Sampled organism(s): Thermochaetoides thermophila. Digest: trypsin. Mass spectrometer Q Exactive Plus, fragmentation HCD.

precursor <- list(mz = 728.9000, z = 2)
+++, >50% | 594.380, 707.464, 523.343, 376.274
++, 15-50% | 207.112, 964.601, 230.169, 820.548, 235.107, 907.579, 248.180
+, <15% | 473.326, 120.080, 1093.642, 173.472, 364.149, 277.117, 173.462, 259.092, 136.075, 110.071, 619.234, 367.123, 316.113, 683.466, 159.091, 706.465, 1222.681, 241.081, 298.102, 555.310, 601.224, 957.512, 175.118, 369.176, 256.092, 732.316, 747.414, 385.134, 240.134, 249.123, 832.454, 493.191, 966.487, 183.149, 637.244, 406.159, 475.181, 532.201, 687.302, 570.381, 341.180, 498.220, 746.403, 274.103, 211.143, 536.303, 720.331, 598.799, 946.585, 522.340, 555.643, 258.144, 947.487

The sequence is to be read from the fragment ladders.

The precursor m/z of 728.9000 at charge 2+ translates to a neutral mass of 1455.785 Da.

y series (read from the C-terminus; start 19.018, water plus a proton):
y1 376.274: +357.256 = K(+229.16)
y2 523.343: +147.069 = F
y3 594.380: +71.037 = A
y4 707.464: +113.084 = L/I
y5 820.548: +113.084 = L/I
y6 907.579: +87.031 = S
y7 964.601: +57.022 = G
y8 1093.642: +129.041 = E
y9 1222.681: +129.039 = E
Gap between the last y ion and the whole peptide (MH+): 234.11 = a mass that would fit A + Y, or F + S, or H + P

b ladder, read from the N-terminal end, beginning with a proton (1.007):
b2 235.107: +234.100 = a mass that would fit A + Y, or F + S, or H + P
b3 364.149: +129.042 = E
b4 493.191: +129.042 = E
b6 637.244: +144.053 = a mass that would fit G + S

The steps fix (234.100 Da)EEGSLLAFK(tmt), where a mass stands for residues that they leave open. Read L as L or I.

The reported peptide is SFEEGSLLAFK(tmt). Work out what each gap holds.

The gap of 234.100 is SF, calculated 234.100.
Whole peptide: calculated 1455.781 Da, measured 1455.785.

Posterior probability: 99%
Peak identities: 120.080: Imm-F, 207.112: a2, 230.169: whole tag, 235.107: b2, 240.134: GSL-H2O internal, 241.081: EE-H2O internal, 249.123: FE-CO internal, 256.092: EGS-H2O internal, 258.144: GSL internal, 259.092: EE internal, 274.103: EGS internal, 277.117: FE internal, 298.102: EEG-H2O internal, 316.113: EEG internal, 364.149: b3, 376.274: y1, 406.159: FEE internal, 475.181: b4-H2O, 493.191: b4, 523.343: y2, 532.201: b5-H2O, 594.380: y3, 619.234: b6-H2O, 637.244: b6, 707.464: y4, 732.316: b7-H2O, 820.548: y5, 907.579: y6, 946.585: y7-H2O, 964.601: y7, 1093.642: y8, 1222.681: y9